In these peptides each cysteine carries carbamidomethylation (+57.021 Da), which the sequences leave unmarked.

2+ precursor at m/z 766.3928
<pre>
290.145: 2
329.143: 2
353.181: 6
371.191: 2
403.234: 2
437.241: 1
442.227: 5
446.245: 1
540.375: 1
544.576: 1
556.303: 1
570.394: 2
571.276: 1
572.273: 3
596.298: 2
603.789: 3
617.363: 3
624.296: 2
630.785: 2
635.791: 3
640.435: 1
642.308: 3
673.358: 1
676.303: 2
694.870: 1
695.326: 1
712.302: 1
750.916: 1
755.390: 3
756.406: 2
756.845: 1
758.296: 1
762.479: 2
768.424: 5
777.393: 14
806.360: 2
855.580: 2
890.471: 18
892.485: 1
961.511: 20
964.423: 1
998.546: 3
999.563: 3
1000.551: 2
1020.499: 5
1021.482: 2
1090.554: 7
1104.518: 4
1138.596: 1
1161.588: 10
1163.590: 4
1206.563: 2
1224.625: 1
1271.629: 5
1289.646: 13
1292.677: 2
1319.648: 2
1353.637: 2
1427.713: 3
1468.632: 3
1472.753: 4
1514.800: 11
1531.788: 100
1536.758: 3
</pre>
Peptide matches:
* ELQAEALCK[hydroxyisobutyryl]LDR (prob. 0.90)
Modifications: hydroxyisobutyrylation on K9
Formula: C64H110N18O23S
Precursor error: -0.1 ppm
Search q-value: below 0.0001
Protein match: BAG family molecular chaperone regulator 1 (Bag1, Q60739)
Position in protein: 275-286
Organism: Mus musculus
Precursor neutral mass: 1530.771 Da
Stretches of unproven order: E1-L2, D11-R12
Fragment matches: 290.145 (y(2)), 329.143 (internal QAE), 353.181 (b(3)-H2O), 371.191 (b(3)), 403.234 (y(3)), 442.227 (b(4)), 571.276 (b(5)), 617.363 (y(4)), 624.296 (b(6)-H2O), 642.308 (b(6)), 755.390 (b(7)), 777.393 (y(5)), 890.471 (y(6)), 961.511 (y(7)), 1090.554 (y(8)), 1161.588 (y(9)), 1224.625 (b(10)-H2O), 1271.629 (y(10)-H2O), 1289.646 (y(10))

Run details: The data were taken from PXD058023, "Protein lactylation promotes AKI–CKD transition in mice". The sample was obtained from Mus musculus. Sample details: material: kidney. The peptides result from digestion with trypsin. The mass spectrometer used for acquisition was timsTOF Pro. Fragment m/z values are singly charged equivalents where a charge could be assigned, and as recorded otherwise.